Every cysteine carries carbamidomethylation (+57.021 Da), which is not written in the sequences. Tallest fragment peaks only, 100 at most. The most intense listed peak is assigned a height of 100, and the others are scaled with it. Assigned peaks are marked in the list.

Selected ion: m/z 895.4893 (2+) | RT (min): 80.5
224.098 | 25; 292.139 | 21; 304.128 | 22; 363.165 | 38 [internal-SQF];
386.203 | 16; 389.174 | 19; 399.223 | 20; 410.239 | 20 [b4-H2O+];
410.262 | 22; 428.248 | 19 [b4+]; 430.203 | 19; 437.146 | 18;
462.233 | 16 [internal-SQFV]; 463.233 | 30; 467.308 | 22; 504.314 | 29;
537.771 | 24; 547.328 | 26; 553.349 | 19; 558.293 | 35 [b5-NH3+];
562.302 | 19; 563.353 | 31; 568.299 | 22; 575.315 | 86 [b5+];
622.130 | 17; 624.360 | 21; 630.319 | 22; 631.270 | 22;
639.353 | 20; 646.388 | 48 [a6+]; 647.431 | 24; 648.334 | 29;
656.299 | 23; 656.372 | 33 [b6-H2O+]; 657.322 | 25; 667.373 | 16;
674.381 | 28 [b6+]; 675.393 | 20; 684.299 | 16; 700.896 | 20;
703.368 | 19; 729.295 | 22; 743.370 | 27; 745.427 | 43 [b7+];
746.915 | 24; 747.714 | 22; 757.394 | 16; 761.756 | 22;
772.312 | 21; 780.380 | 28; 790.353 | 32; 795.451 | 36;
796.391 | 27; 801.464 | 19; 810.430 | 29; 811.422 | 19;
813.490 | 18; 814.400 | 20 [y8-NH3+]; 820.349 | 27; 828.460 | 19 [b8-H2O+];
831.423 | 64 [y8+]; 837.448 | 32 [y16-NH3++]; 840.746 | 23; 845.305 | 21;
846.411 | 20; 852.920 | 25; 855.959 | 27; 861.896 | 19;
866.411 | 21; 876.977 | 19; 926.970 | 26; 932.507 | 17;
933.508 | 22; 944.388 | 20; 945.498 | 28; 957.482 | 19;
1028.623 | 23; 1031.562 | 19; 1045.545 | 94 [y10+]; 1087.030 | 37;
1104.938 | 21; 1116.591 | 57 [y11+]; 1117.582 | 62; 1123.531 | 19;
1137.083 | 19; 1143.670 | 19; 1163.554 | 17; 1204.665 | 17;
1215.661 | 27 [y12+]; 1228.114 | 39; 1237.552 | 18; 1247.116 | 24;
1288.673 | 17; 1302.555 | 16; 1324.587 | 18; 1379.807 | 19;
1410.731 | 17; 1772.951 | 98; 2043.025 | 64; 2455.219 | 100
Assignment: VLSQFVATLDANGLDVK
How sure: 0.90
Other possibilities: none in contention
PTMs: none | Chemical formula: C80H132N20O26 | Mass error: +1.1 ppm | Intensity explained: 25% | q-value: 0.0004 | Protein: LOW QUALITY PROTEIN: apolipoprotein Bb, tandem duplicate 1 (apobb.1, A0A6P6RLQ1) | Position in protein: 1554-1570

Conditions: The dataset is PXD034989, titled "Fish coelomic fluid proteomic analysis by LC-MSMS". Proteolysis: trypsin. The peptides were measured on timsTOF Pro.